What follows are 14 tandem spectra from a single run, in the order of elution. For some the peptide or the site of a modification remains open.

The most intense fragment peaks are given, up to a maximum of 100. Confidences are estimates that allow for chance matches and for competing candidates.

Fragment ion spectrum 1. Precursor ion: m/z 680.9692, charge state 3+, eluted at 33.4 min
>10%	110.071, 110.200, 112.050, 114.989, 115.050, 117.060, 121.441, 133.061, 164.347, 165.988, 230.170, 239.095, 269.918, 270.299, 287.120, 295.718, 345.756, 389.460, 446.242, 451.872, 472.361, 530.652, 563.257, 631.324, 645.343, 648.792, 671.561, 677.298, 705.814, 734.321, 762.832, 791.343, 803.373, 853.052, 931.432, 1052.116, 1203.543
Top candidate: [TMT6plex]-TDNAGDQHGGGGGGGGGAGAAGGG (prob. 0.99)
Explained intensity: 60% | Organism: Homo sapiens | Precursor neutral mass: 2039.886 Da | Peptide ends: one end was not made by the enzyme | Residues whose order the peaks leave open: T1-D2, N3-A4, G5-D6, H8-G9, A18-G22
Peak identities: 110.071 is immonium H, 115.050 is y2-H2O, 133.061 is y2, 230.170 is cleaved tag, 446.242 is b2, 563.257 is b9²⁺, 631.324 is b4, 648.792 is b12²⁺, 677.298 is b13²⁺, 705.814 is b14²⁺, 734.321 is b15²⁺, 762.832 is b16²⁺, 791.343 is b17²⁺, 803.373 is b6, 931.432 is b7

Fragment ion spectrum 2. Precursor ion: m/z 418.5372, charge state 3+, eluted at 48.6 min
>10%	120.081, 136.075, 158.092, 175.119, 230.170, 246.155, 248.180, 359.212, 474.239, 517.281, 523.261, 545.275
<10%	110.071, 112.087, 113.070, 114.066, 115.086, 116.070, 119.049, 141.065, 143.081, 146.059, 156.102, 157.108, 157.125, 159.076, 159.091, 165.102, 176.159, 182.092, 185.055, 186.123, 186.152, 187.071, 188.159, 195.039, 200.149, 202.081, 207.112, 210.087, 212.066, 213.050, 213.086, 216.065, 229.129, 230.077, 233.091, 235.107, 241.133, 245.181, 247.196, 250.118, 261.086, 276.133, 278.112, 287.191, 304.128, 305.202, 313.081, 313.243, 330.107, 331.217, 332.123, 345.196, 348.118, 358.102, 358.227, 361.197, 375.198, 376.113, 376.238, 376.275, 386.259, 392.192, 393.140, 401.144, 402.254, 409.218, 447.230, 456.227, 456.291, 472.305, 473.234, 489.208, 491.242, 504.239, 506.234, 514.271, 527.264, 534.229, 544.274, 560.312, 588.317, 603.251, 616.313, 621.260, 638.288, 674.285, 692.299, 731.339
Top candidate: [TMT6plex]-EDAAN[Deamidated]NYAR (prob. 0.99)
Explained intensity: 65% | Precursor neutral mass: 1252.590 Da | Residues whose order the peaks leave open: none
Peak identities: 112.087 is immonium R-NH3, 115.086 is AA-CO internal, 136.075 is immonium Y, 143.081 is AA internal, 157.108 is y1-H2O, 158.092 is y1-NH3, 159.076 is DA-CO internal, 175.119 is y1, 187.071 is DA internal, 202.081 is N[Deamidated]N-CO internal, 207.112 is YA-CO internal, 229.129 is y2-NH3, 230.077 is N[Deamidated]N internal, 230.170 is cleaved tag, 235.107 is YA internal, 246.155 is y2, 250.118 is NY-CO internal, 278.112 is NY internal, 331.217 is a1, 359.212 is b1, 392.192 is y3-NH3, 393.140 is N[Deamidated]NY internal, 409.218 is y3, 456.227 is b2-H2O, 474.239 is b2, 506.234 is y4-NH3, 517.281 is a3, 523.261 is y4, 527.264 is b3-H2O, 545.275 is b3, 588.317 is a4, 616.313 is b4, 621.260 is y5-NH3, 638.288 is y5, 692.299 is y6-NH3, 731.339 is b5

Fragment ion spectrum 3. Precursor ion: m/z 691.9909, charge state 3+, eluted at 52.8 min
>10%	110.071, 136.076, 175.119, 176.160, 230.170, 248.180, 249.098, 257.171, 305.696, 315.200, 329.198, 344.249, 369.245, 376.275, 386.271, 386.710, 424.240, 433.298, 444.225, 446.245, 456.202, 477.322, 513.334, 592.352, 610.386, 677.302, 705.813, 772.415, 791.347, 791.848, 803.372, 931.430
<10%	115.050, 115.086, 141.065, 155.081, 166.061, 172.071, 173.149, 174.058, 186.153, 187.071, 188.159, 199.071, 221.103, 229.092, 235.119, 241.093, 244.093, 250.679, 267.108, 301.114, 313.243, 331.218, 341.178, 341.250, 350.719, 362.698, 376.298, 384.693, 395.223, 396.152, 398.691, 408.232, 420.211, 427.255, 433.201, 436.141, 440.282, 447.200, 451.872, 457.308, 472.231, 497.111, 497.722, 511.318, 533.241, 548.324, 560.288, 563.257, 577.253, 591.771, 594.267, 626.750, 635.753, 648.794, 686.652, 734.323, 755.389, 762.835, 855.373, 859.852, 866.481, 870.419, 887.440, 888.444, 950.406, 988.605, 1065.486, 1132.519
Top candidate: [TMT6plex]-RAAEDDEDDDVDTK[TMT6plex] + a sodium ion in place of a proton (+21.982 Da) (site open) (prob. 0.90)
Organism: Homo sapiens | Precursor neutral mass: 2072.951 Da
Peak identities: 230.170 is cleaved tag, 329.198 is b4²⁺, 376.275 is y1, 386.271 is b1, 386.710 is b5²⁺, 440.282 is b2-NH3, 444.225 is b6²⁺, 457.308 is b2, 472.231 is y6²⁺, 477.322 is y2, 497.111 is EDDD[Cation:Na] internal, 511.318 is b3-NH3, 592.352 is y3, 594.267 is y8²⁺, 755.389 is b5-NH3, 772.415 is b5, 870.419 is b6-NH3, 887.440 is b6

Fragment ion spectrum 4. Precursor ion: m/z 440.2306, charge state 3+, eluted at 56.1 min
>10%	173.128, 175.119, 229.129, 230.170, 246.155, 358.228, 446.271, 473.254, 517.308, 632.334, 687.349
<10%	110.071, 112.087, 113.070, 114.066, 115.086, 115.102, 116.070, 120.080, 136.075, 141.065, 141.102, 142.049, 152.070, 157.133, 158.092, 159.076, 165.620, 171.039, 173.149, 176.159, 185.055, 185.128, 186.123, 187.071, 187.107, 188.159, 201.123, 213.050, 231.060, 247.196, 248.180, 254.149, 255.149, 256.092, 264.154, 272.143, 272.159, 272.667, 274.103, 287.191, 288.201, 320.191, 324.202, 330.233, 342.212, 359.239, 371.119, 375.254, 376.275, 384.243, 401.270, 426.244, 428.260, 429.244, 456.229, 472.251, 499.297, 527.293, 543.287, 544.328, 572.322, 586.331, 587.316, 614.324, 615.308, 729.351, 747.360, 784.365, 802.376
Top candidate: [TMT6plex]-QDVDN[Deamidated]ASLAR (prob. 0.99)
Explained intensity: 82% | Organism: Homo sapiens | Precursor neutral mass: 1317.670 Da | Residues whose order the peaks leave open: none
Peak identities: 112.087 is immonium R-NH3, 141.065 is AS-H2O internal, 157.133 is LA-CO internal, 158.092 is y1-NH3, 159.076 is AS internal, 173.128 is SL-CO internal, 175.119 is y1, 185.128 is LA internal, 187.071 is N[Deamidated]A internal, 201.123 is SL internal, 229.129 is y2-NH3, 230.170 is cleaved tag, 231.060 is DN[Deamidated] internal, 246.155 is y2, 254.149 is ASL-H2O internal, 256.092 is N[Deamidated]AS-H2O internal, 272.159 is ASL internal, 274.103 is N[Deamidated]AS internal, 330.233 is a1, 342.212 is y3-NH3, 358.228 is b1, 359.239 is y3, 428.260 is y4-H2O, 429.244 is y4-NH3, 446.271 is y4, 456.229 is b2-NH3, 473.254 is b2, 499.297 is y5-H2O, 517.308 is y5, 544.328 is a3, 572.322 is b3, 614.324 is y6-H2O, 615.308 is y6-NH3, 632.334 is y6, 687.349 is b4, 729.351 is y7-H2O, 747.360 is y7, 784.365 is b5-H2O, 802.376 is b5

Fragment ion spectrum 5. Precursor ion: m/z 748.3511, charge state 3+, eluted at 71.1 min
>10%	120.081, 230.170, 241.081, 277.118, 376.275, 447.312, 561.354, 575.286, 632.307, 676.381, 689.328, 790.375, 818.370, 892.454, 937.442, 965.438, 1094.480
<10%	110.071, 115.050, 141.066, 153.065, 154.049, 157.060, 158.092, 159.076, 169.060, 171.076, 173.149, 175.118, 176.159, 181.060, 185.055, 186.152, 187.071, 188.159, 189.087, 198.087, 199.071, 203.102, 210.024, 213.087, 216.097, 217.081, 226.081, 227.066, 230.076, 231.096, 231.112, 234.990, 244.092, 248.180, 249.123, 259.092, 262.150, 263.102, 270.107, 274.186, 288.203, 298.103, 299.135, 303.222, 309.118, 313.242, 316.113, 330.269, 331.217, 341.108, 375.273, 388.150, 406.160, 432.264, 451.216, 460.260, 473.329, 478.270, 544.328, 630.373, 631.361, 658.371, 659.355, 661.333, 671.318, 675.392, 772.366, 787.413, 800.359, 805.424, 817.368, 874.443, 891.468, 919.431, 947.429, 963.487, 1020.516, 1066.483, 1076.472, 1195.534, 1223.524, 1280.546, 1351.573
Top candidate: [TMT6plex]-TEDGGEFEEGASEN[Deamidated]NAK[TMT6plex] (prob. 0.98)
Explained intensity: 87% | Organism: Homo sapiens | Precursor neutral mass: 2242.031 Da | Residues whose order the peaks leave open: none
Peak identities: 115.050 is GG internal, 120.081 is immonium F, 141.066 is AS-H2O internal, 159.076 is AS internal, 169.060 is GE-H2O internal, 187.071 is GE internal, 189.087 is SE-CO internal, 198.087 is GAS-H2O internal, 199.071 is SE-H2O internal, 216.097 is GAS internal, 217.081 is SE internal, 226.081 is GGE-H2O internal, 230.076 is N[Deamidated]N internal, 230.170 is cleaved tag, 231.096 is EE-CO internal, 241.081 is EE-H2O internal, 244.092 is GGE internal, 249.123 is EF-CO internal, 259.092 is EE internal, 277.118 is EF internal, 298.103 is EEG-H2O internal, 303.222 is a1, 316.113 is EEG internal, 331.217 is b1, 376.275 is y1, 388.150 is EFE-H2O internal, 406.160 is EFE internal, 432.264 is a2, 447.312 is y2, 460.260 is b2, 544.328 is y3-NH3, 561.354 is y3, 575.286 is b3, 632.307 is b4, 658.371 is y4-H2O, 659.355 is y4-NH3, 661.333 is a5, 671.318 is b5-H2O, 676.381 is y4, 689.328 is b5, 787.413 is y5-H2O, 790.375 is a6, 800.359 is b6-H2O, 805.424 is y5, 818.370 is b6, 874.443 is y6-H2O, 892.454 is y6, 937.442 is a7, 947.429 is b7-H2O, 963.487 is y7, 965.438 is b7, 1020.516 is y8, 1066.483 is a8, 1076.472 is b8-H2O, 1094.480 is b8, 1195.534 is a9, 1223.524 is b9, 1280.546 is b10, 1351.573 is b11

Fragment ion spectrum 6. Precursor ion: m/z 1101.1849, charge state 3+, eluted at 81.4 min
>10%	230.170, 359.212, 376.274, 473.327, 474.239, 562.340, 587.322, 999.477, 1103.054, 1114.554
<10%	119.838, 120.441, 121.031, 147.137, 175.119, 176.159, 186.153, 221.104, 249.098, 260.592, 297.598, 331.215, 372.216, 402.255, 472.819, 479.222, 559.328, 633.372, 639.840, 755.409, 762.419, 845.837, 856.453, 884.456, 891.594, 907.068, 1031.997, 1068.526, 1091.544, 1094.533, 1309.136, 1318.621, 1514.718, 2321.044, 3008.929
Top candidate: [TMT6plex]-EDLPAEN[Deamidated]GET[Phospho]K[TMT6plex]TEESPASDEAGEK[TMT6plex] (prob. 0.90)
Explained intensity: 71% | Organism: Homo sapiens | Precursor neutral mass: 3300.533 Da | Residues whose order the peaks leave open: P4-A5, G8-D19, G22-E23
Peak identities: 230.170 is cleaved tag, 331.215 is a1, 359.212 is b1, 376.274 is y1, 474.239 is b2, 559.328 is a3, 562.340 is y3, 587.322 is b3, 633.372 is y4, 755.409 is b5, 762.419 is y5, 856.453 is a6, 884.456 is b6, 999.477 is b7, 1068.526 is prec-H3PO4³⁺, 1103.054 is y17-H3PO4²⁺, 1114.554 is y9-H2O, 1309.136 is y21-H3PO4²⁺, 2321.044 is b17-NH3

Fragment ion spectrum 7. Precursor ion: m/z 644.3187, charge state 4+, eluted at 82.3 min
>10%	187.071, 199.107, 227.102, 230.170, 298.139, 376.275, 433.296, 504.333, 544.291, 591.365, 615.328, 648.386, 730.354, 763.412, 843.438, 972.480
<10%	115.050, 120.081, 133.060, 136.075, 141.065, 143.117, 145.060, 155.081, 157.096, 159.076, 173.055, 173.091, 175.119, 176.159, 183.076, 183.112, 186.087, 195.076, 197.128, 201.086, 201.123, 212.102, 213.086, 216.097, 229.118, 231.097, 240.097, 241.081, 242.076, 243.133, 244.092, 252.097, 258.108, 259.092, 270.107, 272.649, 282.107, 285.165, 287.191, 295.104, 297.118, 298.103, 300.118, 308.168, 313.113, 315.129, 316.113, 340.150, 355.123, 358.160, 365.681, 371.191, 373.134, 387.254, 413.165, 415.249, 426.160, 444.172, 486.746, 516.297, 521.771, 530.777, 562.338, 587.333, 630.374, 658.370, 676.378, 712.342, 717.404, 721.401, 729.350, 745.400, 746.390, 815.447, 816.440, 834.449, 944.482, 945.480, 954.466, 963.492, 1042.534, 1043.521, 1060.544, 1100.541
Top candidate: [TMT6plex]-GQEADLEAGGEEVPEAN[Deamidated]GSAGK[TMT6plex] (prob. 0.99)
Explained intensity: 89% | Organism: Homo sapiens | Precursor neutral mass: 2573.246 Da | Residues whose order the peaks leave open: G10-V13
Peak identities: 115.050 is GG internal, 141.065 is SA-H2O internal, 145.060 is GS internal, 159.076 is SA internal, 173.055 is N[Deamidated]G internal, 173.091 is EA-CO internal, 183.076 is EA-H2O internal, 186.087 is AGG internal, 187.071 is AD internal, 197.128 is VP internal, 199.107 is PE-CO internal, 201.086 is EA internal, 201.123 is DL-CO internal, 216.097 is GSA internal, 227.102 is PE internal, 229.118 is DL internal, 230.170 is cleaved tag, 231.097 is EE-CO internal, 240.097 is QE-H2O internal, 241.081 is EE-H2O internal, 243.133 is LE internal, 244.092 is GGE internal, 258.108 is QE internal, 259.092 is EE internal, 287.191 is b1, 298.103 is EAD-H2O internal, 298.139 is PEA internal, 315.129 is EAGG internal, 316.113 is EAD internal, 340.150 is DLE-H2O internal, 358.160 is DLE internal, 371.191 is LEAG internal, 373.134 is GGEE internal, 376.275 is y1, 387.254 is a2, 413.165 is PEAN[Deamidated] internal, 415.249 is b2, 433.296 is y2, 444.172 is QEAD internal, 504.333 is y3, 516.297 is a3, 521.771 is y9-H2O²⁺, 530.777 is y9²⁺, 544.291 is b3, 587.333 is a4, 591.365 is y4, 615.328 is b4, 630.374 is y5-H2O, 648.386 is y5, 712.342 is b5-H2O, 729.350 is y13-NH3²⁺, 730.354 is b5, 745.400 is y6-H2O, 746.390 is y6-NH3, 763.412 is y6, 815.447 is a6, 816.440 is y7-H2O, 834.449 is y7, 843.438 is b6, 944.482 is a7, 945.480 is y8-H2O, 954.466 is b7-H2O, 963.492 is y8, 972.480 is b7, 1042.534 is y9-H2O, 1043.521 is b8, 1060.544 is y9, 1100.541 is b9

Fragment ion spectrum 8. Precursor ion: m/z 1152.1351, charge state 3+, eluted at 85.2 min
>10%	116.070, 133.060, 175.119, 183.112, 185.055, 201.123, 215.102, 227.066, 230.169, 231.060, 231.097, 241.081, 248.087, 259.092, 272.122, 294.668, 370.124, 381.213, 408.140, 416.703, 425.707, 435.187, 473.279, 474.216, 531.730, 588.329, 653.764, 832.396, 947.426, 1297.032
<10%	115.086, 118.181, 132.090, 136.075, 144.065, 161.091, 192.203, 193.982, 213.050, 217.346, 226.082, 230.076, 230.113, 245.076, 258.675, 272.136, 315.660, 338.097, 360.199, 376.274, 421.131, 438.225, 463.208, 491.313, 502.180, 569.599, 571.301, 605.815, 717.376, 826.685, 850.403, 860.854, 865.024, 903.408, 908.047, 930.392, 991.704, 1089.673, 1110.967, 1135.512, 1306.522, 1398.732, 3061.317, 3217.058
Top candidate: [TMT6plex]-SRDEDN[Deamidated]DEDEERLEEEEQNEEEEVDN (prob. 0.90)
Explained intensity: 53% | Organism: Homo sapiens | Precursor neutral mass: 3453.383 Da | Residues whose order the peaks leave open: S1-D3, E8-D9, E10-R12, L13-E16, E17-V24
Peak identities: 133.060 is y1, 215.102 is VD internal, 227.066 is DE-H2O internal, 230.076 is y2-H2O, 230.169 is cleaved tag, 231.060 is y2-NH3, 231.097 is EE-CO internal, 241.081 is EE-H2O internal, 245.076 is DE internal, 248.087 is y2, 259.092 is EE internal, 272.136 is RD internal, 294.668 is b3²⁺, 416.703 is b5²⁺, 474.216 is b6²⁺, 502.180 is NEEE internal, 531.730 is b7²⁺, 571.301 is b3-NH3, 588.329 is b3, 653.764 is b9²⁺, 717.376 is b4, 832.396 is b5, 860.854 is b12²⁺, 930.392 is b6-NH3, 947.426 is b6, 1110.967 is b16²⁺, 1306.522 is b9

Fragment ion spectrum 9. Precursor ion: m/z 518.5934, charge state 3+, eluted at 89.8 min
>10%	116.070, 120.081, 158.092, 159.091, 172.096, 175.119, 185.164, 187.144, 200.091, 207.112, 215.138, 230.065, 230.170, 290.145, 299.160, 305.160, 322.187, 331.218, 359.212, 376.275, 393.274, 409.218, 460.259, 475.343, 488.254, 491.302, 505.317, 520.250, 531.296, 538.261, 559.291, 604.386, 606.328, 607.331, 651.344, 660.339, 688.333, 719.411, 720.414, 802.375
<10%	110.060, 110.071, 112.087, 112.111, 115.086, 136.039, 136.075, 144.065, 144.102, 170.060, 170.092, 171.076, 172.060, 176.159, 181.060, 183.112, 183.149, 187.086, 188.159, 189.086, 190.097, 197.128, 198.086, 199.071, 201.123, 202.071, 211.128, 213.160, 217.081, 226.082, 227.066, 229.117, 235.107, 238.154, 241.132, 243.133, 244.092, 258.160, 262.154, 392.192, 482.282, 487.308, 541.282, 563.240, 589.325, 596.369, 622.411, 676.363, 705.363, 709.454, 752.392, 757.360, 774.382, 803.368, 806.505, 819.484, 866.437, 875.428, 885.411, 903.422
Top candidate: [TMT6plex]-EEAENTLQ[Deamidated]SFR (prob. 0.99)
Explained intensity: 44% | Organism: Homo sapiens | Precursor neutral mass: 1552.758 Da | Residues whose order the peaks leave open: none
Peak identities: 112.087 is immonium R-NH3, 120.081 is immonium F, 158.092 is y1-NH3, 175.119 is y1, 230.170 is cleaved tag, 305.160 is y2-NH3, 322.187 is y2, 331.218 is a1, 359.212 is b1, 392.192 is y3-NH3, 409.218 is y3, 460.259 is a2, 488.254 is b2, 520.250 is y4-H2O, 531.296 is a3, 538.261 is y4, 541.282 is b3-H2O, 559.291 is b3, 651.344 is y5, 660.339 is a4, 688.333 is b4, 752.392 is y6, 774.382 is a5, 802.375 is b5, 866.437 is y7, 875.428 is a6, 885.411 is b6-H2O, 903.422 is b6

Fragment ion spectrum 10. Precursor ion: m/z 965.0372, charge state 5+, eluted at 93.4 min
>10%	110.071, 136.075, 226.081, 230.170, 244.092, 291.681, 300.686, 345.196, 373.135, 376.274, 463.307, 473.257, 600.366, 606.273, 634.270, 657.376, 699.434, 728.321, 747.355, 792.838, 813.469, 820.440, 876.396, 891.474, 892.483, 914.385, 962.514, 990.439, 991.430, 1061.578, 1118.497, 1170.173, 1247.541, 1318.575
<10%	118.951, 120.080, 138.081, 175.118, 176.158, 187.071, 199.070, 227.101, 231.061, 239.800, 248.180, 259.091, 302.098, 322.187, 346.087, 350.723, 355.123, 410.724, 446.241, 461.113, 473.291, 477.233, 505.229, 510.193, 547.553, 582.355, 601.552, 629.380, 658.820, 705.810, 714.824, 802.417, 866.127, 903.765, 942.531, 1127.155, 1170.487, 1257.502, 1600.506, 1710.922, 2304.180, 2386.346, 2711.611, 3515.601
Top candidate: [TMT6plex]-DC[Carbamidomethyl]ELENQEAHEQDGNDELK[TMT6plex]DSEEFGENEEENVHSK[TMT6plex] isolated at M+1 (prob. 0.75) / [TMT6plex]-DC[Carbamidomethyl]ELENQEAHEQDGN[Deamidated]DELK[TMT6plex]DSEEFGENEEENVHSK[TMT6plex] (prob. 0.10) / [TMT6plex]-DC[Carbamidomethyl]ELENQEAHEQDGNDELK[TMT6plex]DSEEFGEN[Deamidated]EEENVHSK[TMT6plex] (prob. 0.10)
Either deamidation, or the instrument picked a heavier isotope.
Organism: Homo sapiens | Precursor neutral mass: 4820.150 Da (M+1 peak)
Peak identities (first sequence): 110.071 is immonium H, 120.080 is immonium F, 187.071 is GE internal, 226.081 is EN-H2O internal, 230.170 is cleaved tag, 244.092 is EN internal, 259.091 is EE internal, 291.681 is y3-H2O²⁺, 300.686 is y3²⁺, 345.196 is b1, 355.123 is EQD-H2O internal, 373.135 is EQD internal, 376.274 is y1, 463.307 is y2, 473.291 is K[TMT6plex]D internal, 477.233 is a2, 505.229 is b2, 510.193 is HEQD internal, 582.355 is y3-H2O, 600.366 is y3, 606.273 is a3, 634.270 is b3, 699.434 is y4, 728.321 is b10²⁺, 747.355 is b4, 792.838 is b11²⁺, 813.469 is y5, 876.396 is b5, 914.385 is b13²⁺, 990.439 is b6, 1118.497 is b7, 1247.541 is b8, 1318.575 is b9

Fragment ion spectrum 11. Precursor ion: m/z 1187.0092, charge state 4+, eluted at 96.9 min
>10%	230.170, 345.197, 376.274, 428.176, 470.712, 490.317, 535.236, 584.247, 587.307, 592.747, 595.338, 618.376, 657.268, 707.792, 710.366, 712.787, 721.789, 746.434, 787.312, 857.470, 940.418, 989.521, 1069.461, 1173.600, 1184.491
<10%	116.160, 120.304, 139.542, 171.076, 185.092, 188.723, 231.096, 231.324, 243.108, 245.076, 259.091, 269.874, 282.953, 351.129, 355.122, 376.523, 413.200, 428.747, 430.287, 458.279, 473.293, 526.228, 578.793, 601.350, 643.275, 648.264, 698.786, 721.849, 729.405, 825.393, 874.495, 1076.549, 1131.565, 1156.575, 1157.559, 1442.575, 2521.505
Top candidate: [TMT6plex]-DLHDDDEDEEMLETADGESM[Oxidation]NTEESNQGSTPSDQQQNK[TMT6plex] isolated at M+2 (prob. 0.90)
Explained intensity: 86% | Precursor neutral mass: 4744.008 Da (M+2 peak) | Residues whose order the peaks leave open: L12-T30
Peak identities: 185.092 is PS internal, 230.170 is cleaved tag, 231.096 is ET internal, 243.108 is NQ internal, 245.076 is DE internal, 259.091 is EE internal, 345.197 is b1, 376.274 is y1, 413.200 is b5²⁺, 428.176 is PSDQ internal, 430.287 is a2, 458.279 is b2, 470.712 is b6²⁺, 473.293 is y2-NH3, 490.317 is y2, 526.228 is b7-H2O²⁺, 535.236 is b7²⁺, 578.793 is y8-NH3²⁺, 587.307 is y8²⁺, 592.747 is b8²⁺, 595.338 is b3, 601.350 is y3-NH3, 618.376 is y3, 648.264 is b9-H2O²⁺, 657.268 is b9²⁺, 710.366 is b4, 712.787 is b10-H2O²⁺, 721.789 is b10²⁺, 729.405 is y4-NH3, 746.434 is y4, 787.312 is b11²⁺, 825.393 is b5, 857.470 is y5-NH3, 874.495 is y5, 940.418 is b6, 989.521 is y6, 1069.461 is b7, 1076.549 is y7, 1156.575 is y8-NH3, 1173.600 is y8, 1184.491 is b8, 1442.575 is b10

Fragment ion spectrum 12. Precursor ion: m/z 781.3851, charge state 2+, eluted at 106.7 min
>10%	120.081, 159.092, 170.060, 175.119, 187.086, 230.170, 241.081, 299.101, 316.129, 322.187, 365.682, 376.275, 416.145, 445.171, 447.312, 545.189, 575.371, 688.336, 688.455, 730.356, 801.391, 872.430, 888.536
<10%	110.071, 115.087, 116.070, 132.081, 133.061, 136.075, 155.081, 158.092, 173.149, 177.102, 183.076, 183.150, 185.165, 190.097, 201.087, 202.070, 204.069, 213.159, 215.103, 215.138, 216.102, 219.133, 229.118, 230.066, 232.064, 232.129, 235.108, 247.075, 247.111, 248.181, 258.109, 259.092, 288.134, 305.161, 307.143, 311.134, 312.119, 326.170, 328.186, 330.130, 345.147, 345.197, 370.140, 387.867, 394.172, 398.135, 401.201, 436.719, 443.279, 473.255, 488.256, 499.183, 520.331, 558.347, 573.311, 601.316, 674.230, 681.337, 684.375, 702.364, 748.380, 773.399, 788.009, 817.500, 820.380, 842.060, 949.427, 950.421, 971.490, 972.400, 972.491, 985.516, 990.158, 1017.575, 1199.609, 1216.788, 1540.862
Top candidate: [TMT6plex]-DQQEAALVDMVN (prob. 0.90)
Explained intensity: 18% | Organism: Homo sapiens | Precursor neutral mass: 1560.756 Da | Peptide ends: one end was not made by the enzyme | Residues whose order the peaks leave open: V8-D9
Peak identities: 133.061 is y1, 215.103 is y2-NH3, 230.170 is cleaved tag, 232.129 is y2, 345.197 is b1, 473.255 is b2, 601.316 is b3, 702.364 is a4, 730.356 is b4, 773.399 is a5, 801.391 is b5, 872.430 is b6, 985.516 is b7, 1199.609 is b9

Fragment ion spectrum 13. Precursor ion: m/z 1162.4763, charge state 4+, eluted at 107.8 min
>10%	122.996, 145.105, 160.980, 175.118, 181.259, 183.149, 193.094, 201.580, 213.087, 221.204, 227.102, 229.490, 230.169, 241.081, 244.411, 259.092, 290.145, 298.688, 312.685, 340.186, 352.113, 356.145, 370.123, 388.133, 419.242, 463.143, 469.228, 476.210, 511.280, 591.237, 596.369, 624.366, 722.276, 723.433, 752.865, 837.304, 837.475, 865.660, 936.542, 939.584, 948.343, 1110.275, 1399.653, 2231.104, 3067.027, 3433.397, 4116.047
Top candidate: [TMT6plex]-HSGLVNVPEEPIEEEEEEEEEEEEEEEEDQDMDADDR isolated at M+1 (prob. 0.85)
Explained intensity: 72% | Organism: Homo sapiens | Precursor neutral mass: 4645.876 Da (M+1 peak) | Residues whose order the peaks leave open: H1-G3, P8-Q30, A34-D35
Peak identities: 175.118 is y1, 227.102 is PE internal, 230.169 is cleaved tag, 241.081 is EE-H2O internal, 259.092 is EE internal, 290.145 is y2, 312.685 is b4²⁺, 340.186 is EPI internal, 356.145 is PEE internal, 370.123 is EEE-H2O internal, 388.133 is EEE internal, 419.242 is b6²⁺, 469.228 is EEPI internal, 476.210 is y4, 511.280 is b3, 591.237 is y5, 596.369 is a4, 624.366 is b4, 722.276 is y6, 723.433 is b5, 837.304 is y7, 837.475 is b6, 936.542 is b7, 948.343 is y8-NH3

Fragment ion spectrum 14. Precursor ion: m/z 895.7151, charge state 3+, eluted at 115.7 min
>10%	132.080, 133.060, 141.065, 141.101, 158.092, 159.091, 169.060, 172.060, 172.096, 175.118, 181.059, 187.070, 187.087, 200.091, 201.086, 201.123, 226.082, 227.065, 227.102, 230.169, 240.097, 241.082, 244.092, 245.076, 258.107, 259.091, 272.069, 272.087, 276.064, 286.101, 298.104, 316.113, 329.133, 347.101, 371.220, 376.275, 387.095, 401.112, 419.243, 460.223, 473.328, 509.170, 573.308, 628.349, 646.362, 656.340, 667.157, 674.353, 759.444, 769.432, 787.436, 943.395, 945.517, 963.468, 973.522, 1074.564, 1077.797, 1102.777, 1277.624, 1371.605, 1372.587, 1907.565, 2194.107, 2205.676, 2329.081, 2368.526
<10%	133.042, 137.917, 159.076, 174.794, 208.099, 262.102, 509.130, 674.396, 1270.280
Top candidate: [TMT6plex]-DN[Deamidated]LTLWTSDSAGEEC[Carbamidomethyl]DAAEGAEN (prob. 0.90)
Explained intensity: 46% | Organism: Homo sapiens | Precursor neutral mass: 2684.123 Da | Residues whose order the peaks leave open: D1-N2, S8-A21
Peak identities: 133.042 is immonium C(cam), 133.060 is y1, 159.091 is immonium W, 230.169 is cleaved tag, 240.097 is AGE-H2O internal, 244.092 is y2-H2O, 245.076 is y2-NH3, 258.107 is AGE internal, 262.102 is y2, 316.113 is y3-NH3, 347.101 is C[Carbamidomethyl]DA internal, 460.223 is b2, 573.308 is b3, 646.362 is a4, 656.340 is b4-H2O, 674.353 is b4, 759.444 is a5, 769.432 is b5-H2O, 787.436 is b5, 945.517 is a6, 973.522 is b6, 1074.564 is b7

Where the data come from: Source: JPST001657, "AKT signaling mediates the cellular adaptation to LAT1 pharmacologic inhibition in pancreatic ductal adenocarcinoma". The sample was prepared from Homo sapiens. Sample conditions: strain: MIA PaCa-2; material: cells. Proteolytic enzyme: trypsin. What were the spectra measured on? Q Exactive.